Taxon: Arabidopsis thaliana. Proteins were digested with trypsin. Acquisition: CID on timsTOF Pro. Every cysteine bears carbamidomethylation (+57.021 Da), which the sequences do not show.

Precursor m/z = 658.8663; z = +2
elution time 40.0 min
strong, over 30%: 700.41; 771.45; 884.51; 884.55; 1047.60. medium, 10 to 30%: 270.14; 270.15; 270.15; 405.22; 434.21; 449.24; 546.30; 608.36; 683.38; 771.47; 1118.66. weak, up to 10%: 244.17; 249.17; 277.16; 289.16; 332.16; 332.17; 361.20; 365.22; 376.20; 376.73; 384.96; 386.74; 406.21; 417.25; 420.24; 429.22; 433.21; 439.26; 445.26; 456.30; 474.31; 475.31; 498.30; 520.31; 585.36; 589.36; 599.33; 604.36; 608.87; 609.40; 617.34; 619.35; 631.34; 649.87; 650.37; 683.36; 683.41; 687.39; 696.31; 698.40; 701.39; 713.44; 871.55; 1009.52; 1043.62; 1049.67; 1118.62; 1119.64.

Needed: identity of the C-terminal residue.
It is arginine (R).

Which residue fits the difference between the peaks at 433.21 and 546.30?
Gap 113.09: leucine or isoleucine (L/I), residue mass 113.08.

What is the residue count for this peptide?
12 residues long.

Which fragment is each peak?
* 270.15 = b3
* 332.16 = PAY internal
* 433.21 = b4
* 439.26 = PEVL internal
* 456.30 = y4-H2O
* 474.31 = y4
* 546.30 = b5
* 599.33 = y11-H2O++
* 608.36 = y11++
* 617.34 = b6
* 649.87 = precursor-H2O++
* 650.37 = precursor-H2O++ iso1
* 683.38 = y6-NH3
* 700.41 = y6
* 771.45 = y7
* 884.51 = y8
* 1047.60 = y9
* 1118.62 = y10

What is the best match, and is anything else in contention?
TPAYIAPEVLSR
Confidence: very high